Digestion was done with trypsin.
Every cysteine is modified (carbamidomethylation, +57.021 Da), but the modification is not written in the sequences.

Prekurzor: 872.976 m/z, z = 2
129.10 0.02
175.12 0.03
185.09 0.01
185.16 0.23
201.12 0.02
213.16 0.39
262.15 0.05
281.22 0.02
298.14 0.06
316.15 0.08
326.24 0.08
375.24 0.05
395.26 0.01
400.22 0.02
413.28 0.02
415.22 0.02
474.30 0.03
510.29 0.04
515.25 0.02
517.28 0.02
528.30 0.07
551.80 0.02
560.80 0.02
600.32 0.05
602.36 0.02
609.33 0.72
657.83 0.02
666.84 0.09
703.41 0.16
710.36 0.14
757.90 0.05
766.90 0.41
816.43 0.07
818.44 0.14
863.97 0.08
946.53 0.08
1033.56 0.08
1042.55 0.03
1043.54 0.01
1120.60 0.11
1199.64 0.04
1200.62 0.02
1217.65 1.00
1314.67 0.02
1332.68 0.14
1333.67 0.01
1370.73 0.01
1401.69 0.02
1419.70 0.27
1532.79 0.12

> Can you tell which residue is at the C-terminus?
Arginine, i.e. R.

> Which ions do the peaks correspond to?
ion	m/z
y11	1217.65
y11^2	609.33
y14^2	766.90
b2	213.16
y13	1419.70
a2	185.16
y6	703.41
y13^2	710.36
y7	818.44
y12	1332.68
y14	1532.79
y10	1120.60
y12^2	666.84
b3	326.24
y9	1033.56
int(LSD)	316.15
parent-H2O^2	863.97
y8	946.53
y15^2	816.43
b5	528.30
int(LSD-H2O)	298.14
y11-H2O^2	600.32
y3	375.24
y14-H2O^2	757.90
y2	262.15
b5-H2O	510.29
y11-H2O	1199.64
b10	1042.55
y4	474.30
y1	175.12
y11-NH3	1200.62
y10^2	560.80
int(LS)	201.12
int(PSSK)	400.22
int(VLSD)	415.22
y5	602.36
int(PSSKD)	515.25
y12-H2O	1314.67
b4	413.28
y13-H2O	1401.69
y10-H2O^2	551.80
y9^2	517.28
y12-H2O^2	657.83
int(PS)	185.09
b4-H2O	395.26

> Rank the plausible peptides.
LVLSDPSSKDTQVLSR
Reliability: 99%